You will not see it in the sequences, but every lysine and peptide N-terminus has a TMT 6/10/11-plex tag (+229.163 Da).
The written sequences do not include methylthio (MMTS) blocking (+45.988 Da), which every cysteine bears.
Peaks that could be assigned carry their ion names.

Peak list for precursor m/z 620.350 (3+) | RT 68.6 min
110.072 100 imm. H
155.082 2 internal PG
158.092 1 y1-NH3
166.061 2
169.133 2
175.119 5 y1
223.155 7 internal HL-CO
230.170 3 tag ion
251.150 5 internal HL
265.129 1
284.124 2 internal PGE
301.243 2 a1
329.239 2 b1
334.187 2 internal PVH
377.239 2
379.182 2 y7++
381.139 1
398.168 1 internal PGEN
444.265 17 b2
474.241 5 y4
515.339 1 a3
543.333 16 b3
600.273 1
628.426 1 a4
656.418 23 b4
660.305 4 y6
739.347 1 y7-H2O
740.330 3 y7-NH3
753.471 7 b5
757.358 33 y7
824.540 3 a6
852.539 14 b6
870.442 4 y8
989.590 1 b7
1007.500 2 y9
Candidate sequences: {"VDVLPVHLPGENGQR": "99%"}
Source protein: Fibronectin (FN1, Q28749)
Protein positions: 889-903
Order not shown by the fragments: G10-E11, N12-Q14

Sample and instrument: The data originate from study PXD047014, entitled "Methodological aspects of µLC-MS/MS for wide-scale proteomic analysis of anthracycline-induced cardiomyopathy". This one is from Oryctolagus cuniculus. The sample: strain: New Zealand White; material: left ventricular myocardium; tmt channels: daunorubicin-treated and saline control, 3 animals each. Enzyme: trypsin. Recorded with HCD fragmentation (instrument: Q Exactive).